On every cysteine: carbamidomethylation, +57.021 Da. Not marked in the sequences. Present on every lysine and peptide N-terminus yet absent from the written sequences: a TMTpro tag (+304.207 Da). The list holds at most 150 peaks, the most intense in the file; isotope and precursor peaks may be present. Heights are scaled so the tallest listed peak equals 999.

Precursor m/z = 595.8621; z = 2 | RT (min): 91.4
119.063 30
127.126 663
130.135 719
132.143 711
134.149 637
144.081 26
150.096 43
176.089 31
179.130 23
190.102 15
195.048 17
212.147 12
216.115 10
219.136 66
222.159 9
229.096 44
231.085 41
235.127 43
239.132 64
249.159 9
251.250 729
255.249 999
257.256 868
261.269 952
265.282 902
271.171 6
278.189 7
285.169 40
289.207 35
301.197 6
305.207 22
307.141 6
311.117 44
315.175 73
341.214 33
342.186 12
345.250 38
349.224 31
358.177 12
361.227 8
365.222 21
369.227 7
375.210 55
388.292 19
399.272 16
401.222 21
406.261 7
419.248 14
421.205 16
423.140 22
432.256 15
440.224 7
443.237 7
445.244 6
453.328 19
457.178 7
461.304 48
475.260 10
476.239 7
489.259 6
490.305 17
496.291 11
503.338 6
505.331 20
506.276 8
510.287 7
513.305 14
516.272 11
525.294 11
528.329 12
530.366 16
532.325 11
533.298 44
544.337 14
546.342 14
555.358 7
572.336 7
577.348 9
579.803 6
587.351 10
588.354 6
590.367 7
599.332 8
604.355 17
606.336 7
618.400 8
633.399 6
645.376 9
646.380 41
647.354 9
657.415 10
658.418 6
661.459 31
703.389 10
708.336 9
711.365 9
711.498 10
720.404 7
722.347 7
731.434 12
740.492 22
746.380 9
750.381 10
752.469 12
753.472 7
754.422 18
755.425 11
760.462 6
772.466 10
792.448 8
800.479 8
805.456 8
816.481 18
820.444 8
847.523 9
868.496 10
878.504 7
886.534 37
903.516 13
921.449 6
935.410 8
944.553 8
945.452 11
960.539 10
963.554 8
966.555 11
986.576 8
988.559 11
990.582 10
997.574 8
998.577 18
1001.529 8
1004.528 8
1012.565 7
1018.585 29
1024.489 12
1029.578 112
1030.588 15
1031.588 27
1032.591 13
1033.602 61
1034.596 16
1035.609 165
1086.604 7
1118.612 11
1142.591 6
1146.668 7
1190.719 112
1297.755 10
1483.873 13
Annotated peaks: 432.256 [y4]; 772.466 [y7 +NLL]; 419.248 [b1 +N]; 533.298 [b2 +N]; 646.380 [b3 +L]; 816.481 [b5 +LG]; 903.516 [b6 +S]; 271.171 [y2-NH3]; 516.272 [b2-NH3]; 998.577 [b7-H2O]; 587.351 [p-NH3²⁺]; 1190.719 [p]; 127.126 [tag reporter]; 130.135 [tag reporter]; 132.143 [tag reporter]; 134.149 [tag reporter]
Putative IDs:
- NNLLGSLR	very likely, 90%
Modifications: only the fixed ones; Formula: C45[13C]7H92N14[15N]2O15; Calculated monoisotopic mass: 1189.7104 Da; Precursor error: -0.6 ppm; Backbone bonds with an ion: 6 of 7; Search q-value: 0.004; Protein's organism: Cricetulus griseus; Order not shown by the fragments: L7-R8

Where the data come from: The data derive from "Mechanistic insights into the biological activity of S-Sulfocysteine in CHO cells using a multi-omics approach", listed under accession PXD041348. The sample originates from Cricetulus griseus. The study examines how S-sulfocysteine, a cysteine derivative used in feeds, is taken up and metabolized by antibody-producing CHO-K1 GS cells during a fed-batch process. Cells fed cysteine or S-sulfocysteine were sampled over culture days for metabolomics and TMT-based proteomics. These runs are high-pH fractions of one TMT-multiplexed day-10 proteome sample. Experimental condition: run type: fraction series; strain: CHO-K1 GS; material: cells; extract: tryptic peptides, high pH reversed-phase fraction; fraction: fraction 4. Protein cleavage by trypsin. Measured on timsTOF Pro.